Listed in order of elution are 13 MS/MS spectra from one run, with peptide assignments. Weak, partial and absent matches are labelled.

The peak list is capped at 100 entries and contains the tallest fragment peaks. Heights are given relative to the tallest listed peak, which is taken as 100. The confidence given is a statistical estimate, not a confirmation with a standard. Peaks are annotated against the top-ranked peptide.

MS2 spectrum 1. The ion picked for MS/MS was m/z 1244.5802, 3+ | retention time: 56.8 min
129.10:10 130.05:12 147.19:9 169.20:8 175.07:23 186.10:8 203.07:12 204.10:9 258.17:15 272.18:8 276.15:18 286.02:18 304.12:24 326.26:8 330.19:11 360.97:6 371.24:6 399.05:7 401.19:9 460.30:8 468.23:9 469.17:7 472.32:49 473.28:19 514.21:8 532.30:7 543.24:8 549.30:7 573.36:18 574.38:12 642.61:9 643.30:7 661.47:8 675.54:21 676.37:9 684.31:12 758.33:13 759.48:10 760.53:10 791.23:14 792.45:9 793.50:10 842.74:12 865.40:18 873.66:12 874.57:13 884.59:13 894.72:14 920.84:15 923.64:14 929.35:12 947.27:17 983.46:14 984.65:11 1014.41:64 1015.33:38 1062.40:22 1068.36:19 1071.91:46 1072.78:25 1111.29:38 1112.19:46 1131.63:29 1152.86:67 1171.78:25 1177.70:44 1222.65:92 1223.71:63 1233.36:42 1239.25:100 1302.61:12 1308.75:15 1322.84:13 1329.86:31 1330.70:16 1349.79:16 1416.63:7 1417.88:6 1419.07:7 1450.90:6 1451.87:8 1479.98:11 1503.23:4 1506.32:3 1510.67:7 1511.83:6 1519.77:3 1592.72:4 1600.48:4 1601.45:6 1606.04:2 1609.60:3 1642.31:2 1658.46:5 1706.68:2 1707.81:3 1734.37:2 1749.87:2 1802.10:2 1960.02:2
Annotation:
147.19	y1
276.15	y2
472.32	y4
573.36	y5
873.66	y8
1349.79	y12
675.54	y12 2+
791.23	y14 2+
1450.90	y26 2+
1658.46	y30 2+
1177.70	y32 3+
203.07	b2
304.12	b3
532.30	b5
661.47	b6
947.27	b9
865.40	b16 2+
1152.86	b32 3+
129.10	y1-H2O
130.05	y1-NH3
258.17	y2-H2O
286.02	b3-H2O
514.21	b5-H2O
643.30	b6-H2O
758.33	b7-NH3
175.07	a2
929.35	b9-H2O or y25 3+
473.28	y4 M+1
ID: MATLDENGN(deam)QNEASRPGFAFCQPLEHNSVTPVEK
Assignment confidence: doubtful, 35%
Close rivals: MATLDEN(deam)GNQNEASRPGFAFCQPLEHNSVTPVEK (doubtful, 20%); MATLDENGNQNEASRPGFAFCQPLEHNSVTPVEK via the M+1 peak (doubtful, 15%); MATLDENGNQNEASRPGFAFCQ(deam)PLEHNSVTPVEK (doubtful, 15%)

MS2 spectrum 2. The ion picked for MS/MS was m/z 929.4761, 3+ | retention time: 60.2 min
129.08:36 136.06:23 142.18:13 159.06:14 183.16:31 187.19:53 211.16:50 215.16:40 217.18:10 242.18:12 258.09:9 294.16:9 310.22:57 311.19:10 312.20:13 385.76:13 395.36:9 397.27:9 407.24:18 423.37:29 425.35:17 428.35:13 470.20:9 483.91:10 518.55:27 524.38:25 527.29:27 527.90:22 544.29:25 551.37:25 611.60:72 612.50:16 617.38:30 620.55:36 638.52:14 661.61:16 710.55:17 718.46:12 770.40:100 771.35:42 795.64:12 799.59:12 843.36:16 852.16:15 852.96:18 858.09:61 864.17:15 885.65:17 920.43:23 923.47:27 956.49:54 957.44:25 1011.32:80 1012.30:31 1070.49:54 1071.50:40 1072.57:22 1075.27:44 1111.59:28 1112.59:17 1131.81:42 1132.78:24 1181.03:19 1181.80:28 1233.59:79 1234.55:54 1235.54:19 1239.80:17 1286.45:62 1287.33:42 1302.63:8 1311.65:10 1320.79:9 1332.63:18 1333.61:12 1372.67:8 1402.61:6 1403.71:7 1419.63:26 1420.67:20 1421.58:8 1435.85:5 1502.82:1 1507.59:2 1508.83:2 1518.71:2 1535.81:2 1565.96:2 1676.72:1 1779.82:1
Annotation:
407.24	y3
544.29	y4
770.40	y6
385.76	y6 2+
956.49	y8
1071.50	y9
1234.55	y10
1333.61	y11
1011.32	y18 2+
1075.27	y19 2+
1131.81	y20 2+
1286.45	y23 2+
858.09	y23 3+
215.16	b2
312.20	b3
425.35	b4
524.38	b5
1320.79	b24 2+
129.08	y1-H2O
258.09	y2-H2O
527.29	y4-NH3
1402.61	y12-H2O
1403.71	y12-NH3
294.16	b3-H2O
1435.85	b14-H2O
718.46	b14-H2O 2+
1311.65	b24-H2O 2+
187.19	a2
1181.80	y21 2+ or b22-H2O 2+
923.47	prec-H2O 3+
136.06	imm(Y)
771.35	y6 M+1
957.44	y8 M+1
1072.57	y9 M+1
1235.54	y10 M+1
ID: LTPLVLKPFGNSVSVYN(deam)GEPEHMEK
Assignment confidence: leaning, 75%
Close rivals: LTPLVLKPFGN(deam)SVSVYNGEPEHMEK (doubtful, 15%)
The peaks do not settle the modification site.

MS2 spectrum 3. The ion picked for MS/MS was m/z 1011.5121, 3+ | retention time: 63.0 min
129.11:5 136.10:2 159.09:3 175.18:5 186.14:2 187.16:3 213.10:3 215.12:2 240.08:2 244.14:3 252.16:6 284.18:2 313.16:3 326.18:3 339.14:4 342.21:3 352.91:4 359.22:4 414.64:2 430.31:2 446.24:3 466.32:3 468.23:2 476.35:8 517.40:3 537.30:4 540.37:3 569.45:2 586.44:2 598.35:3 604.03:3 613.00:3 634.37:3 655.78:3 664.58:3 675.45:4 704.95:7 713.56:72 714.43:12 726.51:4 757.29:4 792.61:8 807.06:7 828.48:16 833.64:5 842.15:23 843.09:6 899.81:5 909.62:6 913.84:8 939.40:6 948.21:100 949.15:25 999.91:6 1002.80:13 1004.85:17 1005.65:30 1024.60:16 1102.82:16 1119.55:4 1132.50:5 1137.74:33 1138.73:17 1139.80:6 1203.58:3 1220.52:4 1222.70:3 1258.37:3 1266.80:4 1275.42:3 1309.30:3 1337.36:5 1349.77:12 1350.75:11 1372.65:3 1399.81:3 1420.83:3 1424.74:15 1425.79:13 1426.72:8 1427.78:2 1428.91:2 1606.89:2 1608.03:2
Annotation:
175.18	y1
359.22	y3
430.31	y4
517.40	y5
828.48	y8
1024.60	y10
1137.74	y11
1349.77	y13
1420.83	y14
1606.89	y16
313.16	b2
476.35	b7 2+
540.37	b8 2+
713.56	b12 2+
842.15	b15 2+
948.21	b17 2+
1004.85	b18 2+
1102.82	b20 2+
1258.37	b23 2+
1337.36	b25 2+
244.14	y2-H2O
342.21	y3-NH3
909.62	y9-H2O
129.11	a1
1138.73	y11 M+1
1350.75	y13 M+1
1608.03	y16 M+1
ID: RRSQFFEQGSSDSVAPDLPVPTLSAPSR via the M+1 peak
Assignment confidence: tentative, 40%
Close rivals: RRSQ(deam)FFEQGSSDSVAPDLPVPTLSAPSR (doubtful, 10%); RRSQFFEQ(deam)GSSDSVAPDLPVPTLSAPSR (doubtful, 5%)

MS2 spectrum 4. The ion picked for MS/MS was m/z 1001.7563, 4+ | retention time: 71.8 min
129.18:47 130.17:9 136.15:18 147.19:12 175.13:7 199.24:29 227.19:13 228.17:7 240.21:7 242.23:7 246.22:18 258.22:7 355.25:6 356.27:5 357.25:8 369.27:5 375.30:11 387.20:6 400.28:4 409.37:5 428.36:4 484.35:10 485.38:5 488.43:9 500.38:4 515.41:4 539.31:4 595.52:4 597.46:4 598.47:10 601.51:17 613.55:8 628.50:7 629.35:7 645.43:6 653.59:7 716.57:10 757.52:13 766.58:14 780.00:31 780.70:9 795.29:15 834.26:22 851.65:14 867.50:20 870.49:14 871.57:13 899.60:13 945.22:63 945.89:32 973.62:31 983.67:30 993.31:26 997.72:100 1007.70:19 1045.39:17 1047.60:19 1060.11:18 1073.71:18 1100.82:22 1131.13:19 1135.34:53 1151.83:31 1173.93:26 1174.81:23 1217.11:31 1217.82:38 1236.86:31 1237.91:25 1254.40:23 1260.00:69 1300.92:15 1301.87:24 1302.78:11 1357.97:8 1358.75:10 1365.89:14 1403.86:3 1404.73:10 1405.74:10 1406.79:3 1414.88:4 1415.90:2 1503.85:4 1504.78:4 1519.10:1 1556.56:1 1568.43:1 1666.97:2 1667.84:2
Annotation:
147.19	y1
246.22	y2
375.30	y3
488.43	y4
601.51	y5
716.57	y6
1047.60	y9
645.43	y11 2+
1404.73	y12
1666.97	y14
1073.71	y18 2+
1151.83	y20 2+
1236.86	y22 2+
1045.39	y27 3+
1131.13	y29 3+
1173.93	y30 3+
1217.11	y31 3+
1260.00	y32 3+
227.19	b2
355.25	b3
484.35	b4
613.55	b5
870.49	b7
983.67	b8
766.58	b12 2+
795.29	b13 2+
851.65	b14 2+
1100.82	b19 2+
780.00	b20 3+
867.50	b22 3+
1357.97	b23 2+
1414.88	b24 2+
1135.34	b29 3+
129.18	y1-H2O
357.25	y3-H2O
199.24	a2
834.26	b21 3+ or y14 2+
1007.70	y26 3+ or y17-H2O 2+
136.15	imm(Y)
1405.74	y12 M+1
1667.84	y14 M+1
ID: ILKEEQELYQKEGLGVNEVHYVDNQDCIDLIEVK via the M+1 peak
Assignment confidence: fairly confident, 85%

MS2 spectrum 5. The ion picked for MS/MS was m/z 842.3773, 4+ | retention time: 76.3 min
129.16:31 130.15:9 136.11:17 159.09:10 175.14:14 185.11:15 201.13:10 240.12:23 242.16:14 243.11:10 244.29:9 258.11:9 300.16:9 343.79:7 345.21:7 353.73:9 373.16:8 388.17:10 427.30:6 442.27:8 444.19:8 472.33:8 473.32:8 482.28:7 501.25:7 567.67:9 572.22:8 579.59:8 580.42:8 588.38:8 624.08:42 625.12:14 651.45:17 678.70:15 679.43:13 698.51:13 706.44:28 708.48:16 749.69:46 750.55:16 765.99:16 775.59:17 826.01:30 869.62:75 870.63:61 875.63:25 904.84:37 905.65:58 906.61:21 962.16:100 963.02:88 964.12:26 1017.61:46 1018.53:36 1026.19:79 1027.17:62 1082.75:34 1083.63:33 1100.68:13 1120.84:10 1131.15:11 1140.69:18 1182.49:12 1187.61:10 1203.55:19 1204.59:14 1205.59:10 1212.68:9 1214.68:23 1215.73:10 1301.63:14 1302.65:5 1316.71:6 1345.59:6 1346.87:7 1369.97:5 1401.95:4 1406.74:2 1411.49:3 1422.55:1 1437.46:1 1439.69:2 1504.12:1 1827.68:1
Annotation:
175.14	y1
1345.59	y12
775.59	y14 2+
826.01	y15 2+
869.62	y16 2+
904.84	y17 2+
962.16	y18 2+
1026.19	y19 2+
1082.75	y20 2+
258.11	b2
442.27	b4
1316.71	b12
240.12	b2-H2O
1203.55	b11 or y22 2+
ID: EKPSPSMFGELLQNASTM(ox)GD(-h2o)LRNCPSNCGER
Assignment confidence: leaning, 70%
Close rivals: EKPSPSMFGELLQNASTM(ox)GDLRNCPS(-h2o)NCGER (doubtful, 5%); EKPSPSMFGELLQNASTM(ox)GDLRNCPSNCGE(-h2o)R (doubtful, 5%)
The peaks do not settle the modification site.

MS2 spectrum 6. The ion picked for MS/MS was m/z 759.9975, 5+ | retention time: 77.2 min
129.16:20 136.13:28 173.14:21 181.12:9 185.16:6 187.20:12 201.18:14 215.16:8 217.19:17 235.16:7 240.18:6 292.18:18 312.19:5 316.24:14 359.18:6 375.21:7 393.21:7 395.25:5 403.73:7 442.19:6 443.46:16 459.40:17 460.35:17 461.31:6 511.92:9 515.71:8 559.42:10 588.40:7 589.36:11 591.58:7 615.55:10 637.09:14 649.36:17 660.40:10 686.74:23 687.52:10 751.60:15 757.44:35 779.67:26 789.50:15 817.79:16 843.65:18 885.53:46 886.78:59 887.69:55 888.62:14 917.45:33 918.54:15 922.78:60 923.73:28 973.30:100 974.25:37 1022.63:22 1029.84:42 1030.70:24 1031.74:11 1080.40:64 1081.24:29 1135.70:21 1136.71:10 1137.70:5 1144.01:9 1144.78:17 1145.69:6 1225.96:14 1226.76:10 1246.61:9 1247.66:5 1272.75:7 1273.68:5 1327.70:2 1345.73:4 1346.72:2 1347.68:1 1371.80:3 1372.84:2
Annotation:
460.35	y4
588.40	y5
885.53	y8
443.46	y8 2+
1022.63	y9
511.92	y9 2+
1135.70	y10
1272.75	y11
637.09	y11 2+
1371.80	y12
779.67	y14 2+
843.65	y15 2+
922.78	y17 2+
973.30	y18 2+
649.36	y18 3+
1029.84	y19 2+
1080.40	y20 2+
1144.01	y21 2+
1225.96	y22 2+
817.79	y22 3+
201.18	b2
559.42	b5
660.40	b6
789.50	b7
917.45	b8
459.40	b8 2+
1246.61	b11
1345.73	b12
312.19	b3-NH3
1327.70	b12-H2O
686.74	y12 2+ or y19 3+
136.13	imm(Y)
461.31	y4 M+1
918.54	b8 M+1
1136.71	y10 M+1
1247.66	b11 M+1
1273.68	y11 M+1
1346.72	b12 M+1
1372.84	y12 M+1
ID: SLKETTEQLSEVYQTLTASQSVVHLHPTVQPSTR via the M+1 peak
Assignment confidence: fairly confident, 95%

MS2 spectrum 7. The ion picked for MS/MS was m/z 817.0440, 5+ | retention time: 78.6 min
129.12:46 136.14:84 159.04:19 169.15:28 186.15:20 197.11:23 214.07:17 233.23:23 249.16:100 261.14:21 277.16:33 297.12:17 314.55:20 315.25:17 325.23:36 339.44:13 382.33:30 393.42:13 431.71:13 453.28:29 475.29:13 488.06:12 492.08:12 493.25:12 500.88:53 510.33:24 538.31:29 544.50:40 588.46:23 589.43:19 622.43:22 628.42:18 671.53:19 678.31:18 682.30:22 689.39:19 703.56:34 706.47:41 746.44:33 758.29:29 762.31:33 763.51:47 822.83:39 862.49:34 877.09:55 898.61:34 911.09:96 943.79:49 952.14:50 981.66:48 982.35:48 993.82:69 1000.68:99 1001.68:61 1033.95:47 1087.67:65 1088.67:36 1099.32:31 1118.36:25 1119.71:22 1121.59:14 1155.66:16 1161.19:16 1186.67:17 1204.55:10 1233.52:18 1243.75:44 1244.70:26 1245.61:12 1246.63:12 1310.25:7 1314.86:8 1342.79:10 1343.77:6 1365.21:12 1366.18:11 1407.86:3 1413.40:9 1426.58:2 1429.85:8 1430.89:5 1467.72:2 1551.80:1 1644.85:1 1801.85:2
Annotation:
475.29	y4
588.46	y5
703.56	y6
1000.68	y9
500.88	y9 2+
1087.67	y10
544.50	y10 2+
1186.67	y11
1243.75	y12
622.43	y12 2+
1342.79	y13
1429.85	y14
993.82	y19 2+
746.44	y21 3+
1233.52	y24 2+
822.83	y24 3+
1314.86	y25 2+
877.09	y25 3+
1365.21	y26 2+
943.79	y27 3+
981.66	y28 3+
1033.95	y30 3+
1099.32	y32 3+
277.16	b2
129.12	y1-H2O
1121.59	b11-NH3
249.16	a2
1118.36	y33 3+ or y21 2+
1204.55	y23 2+ or b23 2+
136.14	imm(Y)
1001.68	y9 M+1
1088.67	y10 M+1
1244.70	y12 M+1
1343.77	y13 M+1
1430.89	y14 M+1
ID: YIPVQQGPVGVNVTYGGDHIPKSPFSVGVSPSLDLSKIK via the M+1 peak
Assignment confidence: fairly confident, 95%

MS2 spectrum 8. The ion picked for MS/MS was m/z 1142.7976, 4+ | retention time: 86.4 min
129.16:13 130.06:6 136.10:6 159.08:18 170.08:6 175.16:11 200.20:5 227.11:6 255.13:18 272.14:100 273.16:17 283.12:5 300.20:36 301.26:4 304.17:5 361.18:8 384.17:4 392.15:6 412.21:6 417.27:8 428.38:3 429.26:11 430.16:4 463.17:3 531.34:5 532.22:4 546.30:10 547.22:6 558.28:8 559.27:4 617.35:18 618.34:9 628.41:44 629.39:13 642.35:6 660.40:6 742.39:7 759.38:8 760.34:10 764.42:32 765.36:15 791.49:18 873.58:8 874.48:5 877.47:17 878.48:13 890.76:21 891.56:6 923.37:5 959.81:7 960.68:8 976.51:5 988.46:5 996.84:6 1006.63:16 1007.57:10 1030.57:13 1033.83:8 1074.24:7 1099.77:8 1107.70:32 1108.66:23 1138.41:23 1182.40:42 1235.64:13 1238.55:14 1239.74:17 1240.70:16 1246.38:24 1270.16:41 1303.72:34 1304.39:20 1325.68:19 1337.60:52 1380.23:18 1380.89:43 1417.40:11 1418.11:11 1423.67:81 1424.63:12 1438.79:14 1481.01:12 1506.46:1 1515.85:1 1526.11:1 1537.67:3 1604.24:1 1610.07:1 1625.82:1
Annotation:
175.16	y1
304.17	y2
417.27	y3
546.30	y4
617.35	y5
764.42	y6
877.47	y7
1006.63	y8
1107.70	y9
1235.64	y10
1182.40	y20 2+
1239.74	y21 2+
1304.39	y22 2+
1481.01	y26 2+
1030.57	y27 3+
1246.38	y32 3+
1270.16	y33 3+
1303.72	y34 3+
1337.60	y35 3+
1423.67	y37 3+
300.20	b2
429.26	b3
558.28	b4
760.34	b6
1438.79	b25 2+
988.46	y8-H2O
742.39	b6-H2O
272.14	a2
159.08	imm(W)
430.16	b3 M+1
618.34	y5 M+1
765.36	y6 M+1
878.48	y7 M+1
1007.57	y8 M+1
1108.66	y9 M+1
ID: WIEETTAQ(deam)QEMMKPGQAEDSRVLSEQLSQQTELFAEIER via the M+1 peak
Assignment confidence: doubtful, 30%
Close rivals: WIEETTAQQ(deam)EMMKPGQAEDSRVLSEQLSQQTELFAEIER via the M+1 peak (doubtful, 20%); WIEETTAQQEMMKPGQ(deam)AEDSRVLSEQLSQQTELFAEIER via the M+1 peak (doubtful, 15%); WIEETTAQQEMMKPGQAEDSRVLSEQLSQQTELFAEIER via the M+2 peak (doubtful, 15%)
Either deamidation, or the instrument picked a heavier isotope.

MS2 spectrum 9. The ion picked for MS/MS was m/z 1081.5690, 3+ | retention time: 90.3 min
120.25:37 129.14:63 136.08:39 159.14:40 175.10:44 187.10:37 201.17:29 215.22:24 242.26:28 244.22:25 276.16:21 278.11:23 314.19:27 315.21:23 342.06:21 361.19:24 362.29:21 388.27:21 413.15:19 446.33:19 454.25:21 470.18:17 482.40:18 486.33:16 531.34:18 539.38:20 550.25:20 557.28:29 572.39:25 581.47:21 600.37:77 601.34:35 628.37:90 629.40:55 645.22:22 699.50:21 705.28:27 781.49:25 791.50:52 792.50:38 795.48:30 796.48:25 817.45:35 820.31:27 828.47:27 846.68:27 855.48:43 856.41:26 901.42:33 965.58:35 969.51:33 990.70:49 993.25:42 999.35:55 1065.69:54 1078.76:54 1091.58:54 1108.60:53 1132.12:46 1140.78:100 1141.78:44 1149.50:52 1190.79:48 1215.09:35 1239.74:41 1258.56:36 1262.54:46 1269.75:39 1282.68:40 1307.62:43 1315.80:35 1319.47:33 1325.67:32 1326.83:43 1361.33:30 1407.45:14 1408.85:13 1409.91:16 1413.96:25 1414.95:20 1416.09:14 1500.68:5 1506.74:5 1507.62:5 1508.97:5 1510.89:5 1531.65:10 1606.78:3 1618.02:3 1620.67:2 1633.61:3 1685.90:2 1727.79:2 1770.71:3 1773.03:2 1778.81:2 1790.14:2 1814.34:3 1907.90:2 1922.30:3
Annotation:
388.27	y3
600.37	y5
699.50	y6
1091.58	y9
1190.79	y10
1408.85	y12
705.28	y12 2+
1727.79	y15
1262.54	y23 2+
846.68	b7
1315.80	b12
1685.90	b16
129.14	y1-H2O
486.33	y4-NH3
572.39	b5-H2O
828.47	b7-H2O
990.70	y8 or b18 2+
120.25	imm(F)
136.08	imm(Y)
601.34	y5 M+1
ID: TFLVEKQGPSVEPTATFFAVTYQVPDIQK via the M+2 peak
Assignment confidence: confident, 98%

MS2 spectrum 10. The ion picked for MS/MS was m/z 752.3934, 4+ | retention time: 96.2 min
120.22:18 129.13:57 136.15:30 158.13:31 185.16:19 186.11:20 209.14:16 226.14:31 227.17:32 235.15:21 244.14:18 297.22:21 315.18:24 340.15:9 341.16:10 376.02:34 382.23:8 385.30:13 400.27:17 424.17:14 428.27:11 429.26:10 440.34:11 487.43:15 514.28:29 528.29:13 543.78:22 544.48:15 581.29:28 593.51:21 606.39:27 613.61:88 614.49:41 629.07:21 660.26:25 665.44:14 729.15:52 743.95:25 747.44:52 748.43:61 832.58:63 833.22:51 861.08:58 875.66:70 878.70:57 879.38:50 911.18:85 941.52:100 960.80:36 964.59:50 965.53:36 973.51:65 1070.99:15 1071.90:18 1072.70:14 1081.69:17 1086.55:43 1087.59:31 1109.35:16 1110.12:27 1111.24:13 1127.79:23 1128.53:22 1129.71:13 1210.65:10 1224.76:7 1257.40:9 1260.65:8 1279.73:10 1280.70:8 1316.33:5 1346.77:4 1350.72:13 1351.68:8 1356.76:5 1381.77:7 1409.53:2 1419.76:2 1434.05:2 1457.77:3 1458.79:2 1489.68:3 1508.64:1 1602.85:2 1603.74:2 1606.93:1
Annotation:
606.39	y5
960.80	y19 2+
136.15	b2 2+
400.27	b3
660.26	b5
747.44	b6
973.51	b8
487.43	b8 2+
1086.55	b9
543.78	b9 2+
593.51	b10 2+
629.07	b11 2+
382.23	b3-H2O
1381.77	b13-NH3
1457.77	a14
129.13	a1 or y1-H2O
120.22	imm(F)
1087.59	b9 M+1
ID: RNEFLSPELVAAASAVADSLPFDKQ(deam)TTK
Assignment confidence: doubtful, 25%
Close rivals: RNEFLSPELVAAASAVADSLPFDKQTTK via the M+1 peak (doubtful, 10%)

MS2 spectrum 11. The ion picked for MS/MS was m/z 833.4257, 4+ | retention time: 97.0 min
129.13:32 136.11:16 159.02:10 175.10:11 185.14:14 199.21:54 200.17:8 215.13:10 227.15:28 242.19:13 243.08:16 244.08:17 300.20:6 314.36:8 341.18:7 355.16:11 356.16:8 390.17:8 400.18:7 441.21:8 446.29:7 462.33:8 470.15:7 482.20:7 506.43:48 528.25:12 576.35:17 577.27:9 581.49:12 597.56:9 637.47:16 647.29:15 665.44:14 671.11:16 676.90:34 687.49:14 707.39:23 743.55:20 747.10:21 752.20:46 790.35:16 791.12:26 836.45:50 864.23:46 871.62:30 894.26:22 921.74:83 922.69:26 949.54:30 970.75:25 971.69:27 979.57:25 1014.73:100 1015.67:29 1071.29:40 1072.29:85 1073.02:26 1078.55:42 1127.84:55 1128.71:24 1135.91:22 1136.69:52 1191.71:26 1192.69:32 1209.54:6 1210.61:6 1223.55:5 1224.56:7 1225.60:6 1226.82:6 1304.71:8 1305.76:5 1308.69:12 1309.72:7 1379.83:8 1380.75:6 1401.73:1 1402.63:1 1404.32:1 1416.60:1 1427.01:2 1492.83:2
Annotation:
462.33	y4
576.35	y5
707.39	y6
836.45	y7
949.54	y8
1078.55	y9
1304.71	y11
341.18	b3
482.20	b9 2+
129.13	y1-H2O
242.19	y2-H2O
185.14	a2
752.20	b21 3+ or y13 2+
1191.71	y10 or b22 2+
1305.76	y11 M+1
ID: IVKPNGEKPDEFESGISQALLELEMNSDLK
Assignment confidence: fairly confident, 90%

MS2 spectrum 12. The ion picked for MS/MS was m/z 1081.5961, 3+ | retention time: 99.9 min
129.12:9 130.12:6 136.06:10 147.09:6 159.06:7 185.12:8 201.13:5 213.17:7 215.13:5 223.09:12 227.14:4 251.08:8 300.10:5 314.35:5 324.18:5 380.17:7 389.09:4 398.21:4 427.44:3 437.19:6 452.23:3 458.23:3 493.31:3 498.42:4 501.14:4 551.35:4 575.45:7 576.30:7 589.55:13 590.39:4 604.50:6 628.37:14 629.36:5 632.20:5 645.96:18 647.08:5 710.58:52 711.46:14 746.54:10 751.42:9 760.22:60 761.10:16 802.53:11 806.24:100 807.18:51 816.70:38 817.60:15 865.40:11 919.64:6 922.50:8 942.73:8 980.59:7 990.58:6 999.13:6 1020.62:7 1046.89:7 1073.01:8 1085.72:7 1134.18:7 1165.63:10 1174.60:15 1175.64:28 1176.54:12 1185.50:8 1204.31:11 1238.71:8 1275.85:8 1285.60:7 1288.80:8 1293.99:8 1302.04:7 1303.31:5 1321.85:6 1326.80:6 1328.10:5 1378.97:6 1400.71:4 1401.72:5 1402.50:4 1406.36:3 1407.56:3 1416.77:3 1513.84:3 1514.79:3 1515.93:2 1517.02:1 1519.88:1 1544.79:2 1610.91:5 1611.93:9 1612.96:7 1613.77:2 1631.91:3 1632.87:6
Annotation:
1174.60	y12
1416.77	y14
1513.84	y15
1610.91	y16
806.24	y16 2+
1400.71	y26 2+
215.13	b2
589.55	b10 2+
645.96	b11 2+
710.58	b12 2+
760.22	b13 2+
1631.91	b14
816.70	b14 2+
865.40	b15 2+
1328.10	b25 2+
1401.72	b12-H2O
1275.85	b24-H2O 2+
1514.79	y15 M+1
ID: LTNLNVDRNHLEVLPPEIGGCVALSVLSLR via the M+1 peak
Assignment confidence: tentative, 45%
Close rivals: LTN(deam)LNVDRNHLEVLPPEIGGCVALSVLSLR (doubtful, 10%)
Either deamidation, or the instrument picked a heavier isotope.

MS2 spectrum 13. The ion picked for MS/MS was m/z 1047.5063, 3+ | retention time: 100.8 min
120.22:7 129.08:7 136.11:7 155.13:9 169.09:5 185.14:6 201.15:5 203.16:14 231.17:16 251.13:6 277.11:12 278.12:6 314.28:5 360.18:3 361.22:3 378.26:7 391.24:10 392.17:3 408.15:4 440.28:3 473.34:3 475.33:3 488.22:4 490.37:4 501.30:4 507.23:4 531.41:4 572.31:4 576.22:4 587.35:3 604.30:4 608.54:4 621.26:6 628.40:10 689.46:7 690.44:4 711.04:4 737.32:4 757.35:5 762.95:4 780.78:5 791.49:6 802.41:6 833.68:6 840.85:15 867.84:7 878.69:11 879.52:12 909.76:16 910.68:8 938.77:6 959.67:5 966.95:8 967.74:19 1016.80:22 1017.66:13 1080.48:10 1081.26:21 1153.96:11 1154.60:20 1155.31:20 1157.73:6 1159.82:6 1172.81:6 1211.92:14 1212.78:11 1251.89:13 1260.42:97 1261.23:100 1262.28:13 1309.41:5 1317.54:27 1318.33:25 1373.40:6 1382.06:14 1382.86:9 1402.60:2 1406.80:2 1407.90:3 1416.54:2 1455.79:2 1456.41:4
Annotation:
361.22	y3
608.54	y10 2+
909.76	y15 2+
967.74	y16 2+
1016.80	y17 2+
1081.26	y18 2+
1154.60	y19 2+
1211.92	y20 2+
1260.42	y21 2+
840.85	y21 3+
1317.54	y22 2+
231.17	b2
378.26	b3
507.23	b4
621.26	b5
1251.89	y21-H2O 2+
360.18	b3-H2O
203.16	a2
1080.48	a9
120.22	imm(F)
ID: VMFENPDFQVDEESEEFRLLN(deam)PLVSR
Assignment confidence: leaning, 75%
Close rivals: VMFENPDFQ(deam)VDEESEEFRLLNPLVSR (doubtful, 5%)
The peaks do not settle the modification site.

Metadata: Source organism: Mus musculus. Sample conditions: strain: TX1072 female embryonic stem cell line or derived clone; material: embryonic stem cell nuclear extract; extract: anti-FLAG immunoprecipitation, on-bead digest. Digestion of the proteins employed trypsin. Which instrument and fragmentation? Orbitrap Fusion and HCD. Fragment masses are of low resolution, good to about 0.5 m/z.